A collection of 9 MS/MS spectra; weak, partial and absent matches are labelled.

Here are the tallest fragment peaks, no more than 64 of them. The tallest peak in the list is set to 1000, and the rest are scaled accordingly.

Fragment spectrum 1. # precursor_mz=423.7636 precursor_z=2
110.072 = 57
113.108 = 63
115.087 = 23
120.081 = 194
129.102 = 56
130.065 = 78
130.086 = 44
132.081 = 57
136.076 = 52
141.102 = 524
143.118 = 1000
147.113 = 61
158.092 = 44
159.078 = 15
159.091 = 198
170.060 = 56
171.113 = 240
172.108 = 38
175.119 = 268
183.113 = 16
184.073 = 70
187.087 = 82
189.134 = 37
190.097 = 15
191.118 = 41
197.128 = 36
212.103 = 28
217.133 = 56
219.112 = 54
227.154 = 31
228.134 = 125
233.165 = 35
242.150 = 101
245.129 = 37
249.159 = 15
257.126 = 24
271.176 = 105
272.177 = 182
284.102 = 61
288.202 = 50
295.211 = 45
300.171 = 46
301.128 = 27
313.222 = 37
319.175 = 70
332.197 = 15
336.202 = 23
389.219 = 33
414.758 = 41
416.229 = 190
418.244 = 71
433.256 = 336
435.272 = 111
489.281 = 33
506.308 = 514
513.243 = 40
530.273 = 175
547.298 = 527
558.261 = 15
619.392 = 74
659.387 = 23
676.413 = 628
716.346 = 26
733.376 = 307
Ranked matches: {"GLGIAFLR": "very high"}
Share of listed intensity explained: 49%
From protein: GTP-binding protein Obg (NCU05302, Q7S8Z8)
Species: Neurospora crassa
Precursor neutral mass: 845.513 Da
Order not shown by the fragments: G1-L2
Marked peaks:
ion	m/z
immonium F	120.081
a2	143.118
y1-NH3	158.092
b2	171.113
y1	175.119
internal AF-CO	191.118
internal AF	219.112
b3	228.134
internal GIA	242.150
y2-NH3	271.176
y2	288.202
internal IAF	332.197
internal GIAF	389.219
precursor-H2O(2+)	414.758
y3-NH3	418.244
y3	435.272
y4-NH3	489.281
y4	506.308
y5	619.392
y6-NH3	659.387
y6	676.413

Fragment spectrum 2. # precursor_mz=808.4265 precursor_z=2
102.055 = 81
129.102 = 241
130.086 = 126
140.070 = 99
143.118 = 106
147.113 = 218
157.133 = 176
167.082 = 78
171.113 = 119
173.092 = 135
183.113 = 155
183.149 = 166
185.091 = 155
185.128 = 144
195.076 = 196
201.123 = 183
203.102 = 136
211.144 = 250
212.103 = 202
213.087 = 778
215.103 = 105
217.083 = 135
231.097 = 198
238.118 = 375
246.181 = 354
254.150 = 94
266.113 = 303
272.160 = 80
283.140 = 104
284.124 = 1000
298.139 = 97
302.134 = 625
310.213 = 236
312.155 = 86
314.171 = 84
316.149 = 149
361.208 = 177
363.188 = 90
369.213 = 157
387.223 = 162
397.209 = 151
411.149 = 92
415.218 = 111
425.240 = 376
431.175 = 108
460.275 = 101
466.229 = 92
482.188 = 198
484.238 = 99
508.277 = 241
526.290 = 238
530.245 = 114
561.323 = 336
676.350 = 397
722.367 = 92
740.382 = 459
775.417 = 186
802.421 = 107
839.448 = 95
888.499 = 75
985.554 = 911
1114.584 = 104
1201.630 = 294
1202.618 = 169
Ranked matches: {"ETALSEPLVDTVDVK": "very high"}
Share of listed intensity explained: 72%
From protein: Protein arginine N-methyltransferase 1 (prm-1, Q7SD47)
Species: Neurospora crassa
Precursor neutral mass: 1614.838 Da
Order not shown by the fragments: E1-T2, S5-E6
Marked peaks:
ion	m/z
a1	102.055
y1-H2O	129.102
y1-NH3	130.086
y1	147.113
internal AL-CO	157.133
internal TA	173.092
internal LS-H2O	183.113
internal PL-CO	183.149
internal AL	185.128
internal LS	201.123
a2	203.102
internal PL	211.144
b2-H2O	213.087
internal VD	215.103
internal SE	217.083
b2	231.097
y2	246.181
internal ALS-H2O	254.150
internal ALS	272.160
b3-H2O	284.124
internal VDT-H2O	298.139
b3	302.134
internal PLV	310.213
internal VDV	314.171
internal VDT	316.149
y3	361.208
a4	387.223
b4-H2O	397.209
b4	415.218
internal PLVD	425.240
internal DTVD	431.175
y4	460.275
b5-H2O	484.238
internal PLVDT	526.290
y5	561.323
y6	676.350
y7	775.417
y8	888.499
y9	985.554
y11	1201.630

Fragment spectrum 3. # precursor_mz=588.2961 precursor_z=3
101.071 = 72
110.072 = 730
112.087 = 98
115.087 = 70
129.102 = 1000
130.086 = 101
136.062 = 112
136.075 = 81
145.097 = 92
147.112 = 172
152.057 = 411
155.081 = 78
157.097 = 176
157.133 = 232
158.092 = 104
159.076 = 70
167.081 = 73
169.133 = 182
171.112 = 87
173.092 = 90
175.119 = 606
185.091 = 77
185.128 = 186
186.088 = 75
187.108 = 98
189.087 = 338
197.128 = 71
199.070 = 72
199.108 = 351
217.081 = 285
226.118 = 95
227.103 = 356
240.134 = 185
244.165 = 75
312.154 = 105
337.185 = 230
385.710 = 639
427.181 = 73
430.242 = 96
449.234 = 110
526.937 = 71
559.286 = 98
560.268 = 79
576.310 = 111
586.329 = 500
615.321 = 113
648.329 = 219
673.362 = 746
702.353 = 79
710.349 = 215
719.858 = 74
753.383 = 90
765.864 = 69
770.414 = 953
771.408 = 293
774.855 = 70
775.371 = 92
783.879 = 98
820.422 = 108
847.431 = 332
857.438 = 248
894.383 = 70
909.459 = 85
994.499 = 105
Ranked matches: {"VPEAEKDHSPPTVNSR": "high"}
Share of listed intensity explained: 51%
From protein: Uncharacterized protein (NCU06506, Q7RYG9)
Species: Neurospora crassa
Precursor neutral mass: 1761.866 Da
Order not shown by the fragments: V1-P2, E3-D7, T12-S15
Marked peaks:
ion	m/z
immonium H	110.072
immonium R-NH3	112.087
internal SP-CO	157.097
y1-NH3	158.092
internal SP-H2O	167.081
a2	169.133
internal PT-CO	171.112
y1	175.119
internal SP	185.091
b2	197.128
internal PT	199.108
internal PE	227.103
y6(2+)	337.185
y7(2+)	385.710
internal PEAE	427.181
y5-NH3	559.286
y5	576.310
y6	673.362
y13-H2O(2+)	710.349
y7-NH3	753.383
y7	770.414
y14-NH3(2+)	775.371
y14(2+)	783.879
y8	857.438
y9	994.499

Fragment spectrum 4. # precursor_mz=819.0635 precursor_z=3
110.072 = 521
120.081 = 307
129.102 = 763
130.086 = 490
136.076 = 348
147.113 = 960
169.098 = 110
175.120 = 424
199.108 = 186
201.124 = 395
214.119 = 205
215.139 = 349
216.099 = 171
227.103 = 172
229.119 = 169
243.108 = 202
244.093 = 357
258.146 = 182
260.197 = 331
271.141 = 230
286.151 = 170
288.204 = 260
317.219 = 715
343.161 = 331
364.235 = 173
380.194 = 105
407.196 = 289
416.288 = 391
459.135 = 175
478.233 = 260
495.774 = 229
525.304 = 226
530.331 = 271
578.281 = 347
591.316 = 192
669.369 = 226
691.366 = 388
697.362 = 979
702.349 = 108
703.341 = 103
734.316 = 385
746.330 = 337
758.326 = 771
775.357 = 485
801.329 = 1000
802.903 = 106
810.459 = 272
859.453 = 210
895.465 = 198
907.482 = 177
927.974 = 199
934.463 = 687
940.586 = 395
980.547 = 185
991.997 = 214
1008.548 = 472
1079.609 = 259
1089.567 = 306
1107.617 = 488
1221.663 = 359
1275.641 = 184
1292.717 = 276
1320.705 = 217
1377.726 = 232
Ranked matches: {"IEHDKAQEELDNVSQQLAMEK": "high"}
Share of listed intensity explained: 23%
From protein: ELK domain-containing protein (NCU04826, Q7S6K9)
Species: Neurospora crassa
Precursor neutral mass: 2454.169 Da
Order not shown by the fragments: I1-H3, D4-V13, S14-Q16, M19-E20
Marked peaks:
ion	m/z
immonium H	110.072
y1-H2O	129.102
y1-NH3	130.086
y1	147.113
a2	215.139
y2-H2O	258.146
b3	380.194
y3	407.196
y4	478.233
y5	591.316
y6-NH3	702.349
y8	934.463

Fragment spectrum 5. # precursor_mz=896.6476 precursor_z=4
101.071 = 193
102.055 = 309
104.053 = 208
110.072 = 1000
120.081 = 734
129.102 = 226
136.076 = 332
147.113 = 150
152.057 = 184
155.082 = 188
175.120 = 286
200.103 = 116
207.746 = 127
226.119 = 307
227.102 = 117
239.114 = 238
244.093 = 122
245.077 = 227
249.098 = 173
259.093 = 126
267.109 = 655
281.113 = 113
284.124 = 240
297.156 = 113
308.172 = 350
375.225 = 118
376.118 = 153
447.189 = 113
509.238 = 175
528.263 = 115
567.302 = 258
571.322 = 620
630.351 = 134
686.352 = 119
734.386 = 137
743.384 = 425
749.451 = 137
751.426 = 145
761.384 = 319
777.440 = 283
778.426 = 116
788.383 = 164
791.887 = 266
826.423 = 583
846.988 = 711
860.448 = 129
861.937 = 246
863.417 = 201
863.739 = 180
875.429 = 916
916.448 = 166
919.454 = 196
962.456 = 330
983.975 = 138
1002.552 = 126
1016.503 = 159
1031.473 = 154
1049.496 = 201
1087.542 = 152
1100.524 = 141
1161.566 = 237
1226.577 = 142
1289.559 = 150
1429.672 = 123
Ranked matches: {"IPAYDEVQDEEVMEDAPS(+79.97)PEGSHNLPPERPR": "high"}
Share of listed intensity explained: 34%
From protein: Spindle pole body component (NCU04319, Q1K720)
Species: Neurospora crassa
Precursor neutral mass: 3582.561 Da
Order not shown by the fragments: I1-V7, V12-S18, P19-L25, P26-P30
Marked peaks:
ion	m/z
immonium Q	101.071
immonium E	102.055
immonium M	104.053
immonium H	110.072
immonium Y	136.076
y1	175.120
internal DAP	284.124
internal MED	376.118
internal PAYD	447.189
y12-NH3(2+)	686.352
y13(2+)	743.384
y6	751.426
b7	788.383
y15-H3PO4(2+)	826.423
y16-H3PO4(2+)	861.937
b8	916.448
y17-H3PO4(2+)	919.454
y18-H3PO4(2+)	983.975
b9	1031.473
y19-H3PO4(2+)	1049.496
b11	1289.559

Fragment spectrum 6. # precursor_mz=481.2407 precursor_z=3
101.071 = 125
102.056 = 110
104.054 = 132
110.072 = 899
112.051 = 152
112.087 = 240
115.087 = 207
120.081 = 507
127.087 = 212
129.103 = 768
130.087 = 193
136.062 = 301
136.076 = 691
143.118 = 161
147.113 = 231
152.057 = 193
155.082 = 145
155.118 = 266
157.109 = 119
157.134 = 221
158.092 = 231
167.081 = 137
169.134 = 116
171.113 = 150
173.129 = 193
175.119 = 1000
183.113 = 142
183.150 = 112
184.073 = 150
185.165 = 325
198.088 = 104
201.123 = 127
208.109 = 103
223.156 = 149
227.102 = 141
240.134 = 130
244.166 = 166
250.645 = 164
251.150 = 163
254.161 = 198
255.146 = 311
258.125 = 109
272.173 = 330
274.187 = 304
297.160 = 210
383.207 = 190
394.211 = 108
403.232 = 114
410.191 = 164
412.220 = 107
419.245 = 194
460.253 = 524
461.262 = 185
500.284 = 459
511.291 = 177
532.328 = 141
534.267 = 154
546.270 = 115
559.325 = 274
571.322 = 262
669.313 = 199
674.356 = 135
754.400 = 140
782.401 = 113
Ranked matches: {"S(+79.97)IGTAVYVAPEVR": "low", "SIGT(+79.97)AVYVAPEVR": "very low"}
The fragments leave the site open.
From protein: non-specific serine/threonine protein kinase (cpc-3, Q1K849)
Species: Neurospora crassa
Precursor neutral mass: 1440.700 Da
Marked peaks (first sequence):
ion	m/z
immonium E	102.056
immonium R-NH3	112.087
immonium Y	136.076
y1-H2O	157.109
y1-NH3	158.092
y1	175.119
b2-H3PO4	183.113
b3-H3PO4	240.134
y4(2+)	250.645
y2	274.187
y3	403.232
b5-H3PO4	412.220
y4	500.284
b6-H3PO4	511.291
y5	571.322
b7-H3PO4	674.356

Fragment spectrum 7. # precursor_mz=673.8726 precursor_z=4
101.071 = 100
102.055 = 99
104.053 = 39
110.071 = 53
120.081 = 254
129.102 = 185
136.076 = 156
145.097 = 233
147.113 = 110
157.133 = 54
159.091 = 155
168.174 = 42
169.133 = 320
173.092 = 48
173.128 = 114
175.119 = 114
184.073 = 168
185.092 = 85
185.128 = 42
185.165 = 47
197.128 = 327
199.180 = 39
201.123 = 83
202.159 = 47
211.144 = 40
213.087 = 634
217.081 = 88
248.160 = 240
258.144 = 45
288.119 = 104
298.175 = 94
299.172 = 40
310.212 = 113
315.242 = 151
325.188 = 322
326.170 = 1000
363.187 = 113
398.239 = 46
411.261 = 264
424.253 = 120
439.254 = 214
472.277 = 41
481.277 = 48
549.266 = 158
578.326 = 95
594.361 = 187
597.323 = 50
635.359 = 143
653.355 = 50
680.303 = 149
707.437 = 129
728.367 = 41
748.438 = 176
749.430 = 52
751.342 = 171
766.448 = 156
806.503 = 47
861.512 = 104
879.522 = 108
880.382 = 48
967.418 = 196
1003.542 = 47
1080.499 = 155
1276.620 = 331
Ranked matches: {"TAPVQVGLLVPDLIPVISEAMWDTK": "very high"}
Share of listed intensity explained: 59%
From protein: Elongation factor 3 (NCU07922, Q7S9Z6)
Species: Neurospora crassa
Precursor neutral mass: 2691.461 Da
Order not shown by the fragments: T1-A2, P3-G7, V10-I14, P15-V16
Marked peaks:
ion	m/z
immonium Q	101.071
immonium E	102.055
immonium M	104.053
y1-H2O	129.102
a2	145.097
y1	147.113
immonium W	159.091
b2	173.092
y2	248.160
internal SEA	288.119
internal LVP	310.212
internal PVQ	325.188
internal PDL	326.170
y3	363.187
internal QVGL	398.239
internal PVQV	424.253
internal PDLI	439.254
internal PVQVG	481.277
y4	549.266
b6-H2O	578.326
internal PVQVGL	594.361
internal PVISEA	597.323
b7	653.355
y5	680.303
b8-H2O	748.438
y6	751.342
b8	766.448
b9-H2O	861.512
b9	879.522
y7	880.382
y8	967.418
y9	1080.499
y11	1276.620

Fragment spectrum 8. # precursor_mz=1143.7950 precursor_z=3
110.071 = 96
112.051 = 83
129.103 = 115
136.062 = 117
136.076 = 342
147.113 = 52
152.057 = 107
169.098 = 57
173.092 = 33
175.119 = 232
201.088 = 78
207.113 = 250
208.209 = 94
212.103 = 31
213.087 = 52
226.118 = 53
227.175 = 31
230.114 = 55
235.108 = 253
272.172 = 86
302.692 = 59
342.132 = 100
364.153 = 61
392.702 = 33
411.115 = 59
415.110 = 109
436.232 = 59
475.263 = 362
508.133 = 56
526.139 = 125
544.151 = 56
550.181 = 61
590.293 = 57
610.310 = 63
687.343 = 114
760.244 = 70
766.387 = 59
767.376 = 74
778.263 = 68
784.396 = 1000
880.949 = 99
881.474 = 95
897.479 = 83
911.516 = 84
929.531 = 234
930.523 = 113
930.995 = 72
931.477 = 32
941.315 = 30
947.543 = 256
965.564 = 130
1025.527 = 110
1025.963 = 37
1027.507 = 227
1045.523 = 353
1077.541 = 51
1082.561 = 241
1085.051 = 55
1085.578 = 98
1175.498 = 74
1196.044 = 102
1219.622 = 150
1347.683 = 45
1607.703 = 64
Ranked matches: {"YAEDS(+79.97)DDYPDESTTSYYQHGGAIPPDSAAAR": "moderate", "YAEDSDDYPDESTTS(+79.97)YYQHGGAIPPDSAAAR": "very low"}
The fragments leave the site open.
Precursor neutral mass: 3428.363 Da
Marked peaks (first sequence):
ion	m/z
immonium H	110.071
immonium Y	136.076
internal AE-CO	173.092
y1	175.119
internal AE	201.088
a2	207.113
internal SAA-H2O	212.103
internal PD	213.087
internal SAA	230.114
b2	235.108
internal PDE	342.132
b3	364.153
y8(2+)	392.702
y5	475.263
y6	590.293
y13(2+)	610.310
y7	687.343
y8-H2O	766.387
y8-NH3	767.376
y8	784.396
y9	897.479
b8-H3PO4	941.315
y12	1082.561
y23(2+)	1196.044
y13	1219.622
y14	1347.683

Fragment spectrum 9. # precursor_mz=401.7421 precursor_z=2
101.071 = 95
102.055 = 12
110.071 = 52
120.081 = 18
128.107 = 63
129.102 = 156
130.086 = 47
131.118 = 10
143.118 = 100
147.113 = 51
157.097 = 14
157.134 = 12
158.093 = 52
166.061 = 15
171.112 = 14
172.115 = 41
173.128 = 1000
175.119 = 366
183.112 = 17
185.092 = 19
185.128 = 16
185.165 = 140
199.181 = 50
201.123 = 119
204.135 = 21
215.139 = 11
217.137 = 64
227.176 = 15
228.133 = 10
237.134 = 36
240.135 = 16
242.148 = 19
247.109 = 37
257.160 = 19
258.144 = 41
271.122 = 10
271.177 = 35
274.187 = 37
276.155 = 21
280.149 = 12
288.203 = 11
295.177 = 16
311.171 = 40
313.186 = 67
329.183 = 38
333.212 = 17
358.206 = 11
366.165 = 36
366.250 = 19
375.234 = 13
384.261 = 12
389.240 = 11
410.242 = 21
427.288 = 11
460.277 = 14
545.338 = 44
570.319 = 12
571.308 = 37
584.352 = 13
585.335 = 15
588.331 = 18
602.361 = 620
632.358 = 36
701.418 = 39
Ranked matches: {"TVGGLTVR": "very high"}
Share of listed intensity explained: 68%
From protein: Phosphoribosylformylglycinamidine synthase (NCU08685, Q7S8V0)
Species: Neurospora crassa
Precursor neutral mass: 801.470 Da
Order not shown by the fragments: T1-V2, G4-L5
Marked peaks:
ion	m/z
internal VG-CO	129.102
internal GL-CO	143.118
internal VG	157.097
y1-NH3	158.093
internal GL	171.112
a2	173.128
y1	175.119
b2-H2O	183.112
b2	201.123
internal LT	215.139
internal GGL	228.133
b3-H2O	240.135
y2-NH3	257.160
b3	258.144
y2	274.187
internal GGLT	329.183
y3-NH3	358.206
y3	375.234
b5-H2O	410.242
y5	545.338
y6-H2O	584.352
y6-NH3	585.335
y6	602.361

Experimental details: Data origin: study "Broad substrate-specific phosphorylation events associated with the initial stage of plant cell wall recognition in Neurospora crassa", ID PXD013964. Taxonomy: Neurospora crassa. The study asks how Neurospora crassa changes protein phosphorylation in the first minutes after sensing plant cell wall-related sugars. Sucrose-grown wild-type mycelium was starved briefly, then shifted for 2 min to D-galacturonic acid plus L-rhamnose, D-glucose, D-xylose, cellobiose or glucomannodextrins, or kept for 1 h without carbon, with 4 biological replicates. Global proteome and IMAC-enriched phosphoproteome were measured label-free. The digestion used trypsin. MS instrument: Q Exactive.